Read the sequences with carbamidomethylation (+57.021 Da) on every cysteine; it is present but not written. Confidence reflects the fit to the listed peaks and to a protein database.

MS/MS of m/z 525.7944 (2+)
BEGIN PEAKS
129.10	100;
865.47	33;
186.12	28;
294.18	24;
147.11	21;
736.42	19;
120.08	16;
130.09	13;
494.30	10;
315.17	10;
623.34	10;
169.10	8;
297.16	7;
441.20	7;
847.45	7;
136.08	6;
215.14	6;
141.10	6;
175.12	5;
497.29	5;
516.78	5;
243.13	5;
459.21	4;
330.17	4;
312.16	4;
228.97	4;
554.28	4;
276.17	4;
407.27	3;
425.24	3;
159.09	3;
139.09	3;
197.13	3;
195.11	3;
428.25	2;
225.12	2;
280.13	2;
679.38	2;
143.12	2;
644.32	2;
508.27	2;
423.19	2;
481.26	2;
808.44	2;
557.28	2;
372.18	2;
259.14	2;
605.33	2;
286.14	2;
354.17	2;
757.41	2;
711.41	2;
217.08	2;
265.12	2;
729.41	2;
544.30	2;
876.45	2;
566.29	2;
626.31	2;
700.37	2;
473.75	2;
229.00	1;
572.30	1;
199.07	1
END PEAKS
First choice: GKELESIFK
Probability: 0.99
Modifications: none | Elemental formula: C48H79N11O15 | Monoisotopic mass: 1049.5757 Da | Explained intensity: 80% | Bond coverage: 8 of 8 | Measured neutral mass: 1049.574 Da
Annotation: 147.11 is y1, 294.18 is y2, 407.27 is y3, 494.30 is y4, 623.34 is y5, 736.42 is y6, 865.47 is y7, 497.29 is y8++, 186.12 is b2, 315.17 is b3, 428.25 is b4, 644.32 is b6, 757.41 is b7, 129.10 is y1-H2O, 130.09 is y1-NH3, 276.17 is y2-H2O, 605.33 is y5-H2O, 847.45 is y7-H2O, 169.10 is b2-NH3, 297.16 is b3-H2O, 626.31 is b6-H2O, 199.07 is int ES-H2O, 215.14 is int EL-CO, 217.08 is int ES, 225.12 is int EL-H2O, 243.13 is int EL, 312.16 is int LES-H2O, 330.17 is int LES, 354.17 is int ELE-H2O, 372.18 is int ELE, 459.21 is int ELES, 120.08 is F immonium

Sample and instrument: The sample: organism: Metallosphaera javensis; material: whole cells; treatment: none (host monoculture). The peptides result from digestion with trypsin. Instrument used: Orbitrap Exploris 480. Fragmentation used: HCD.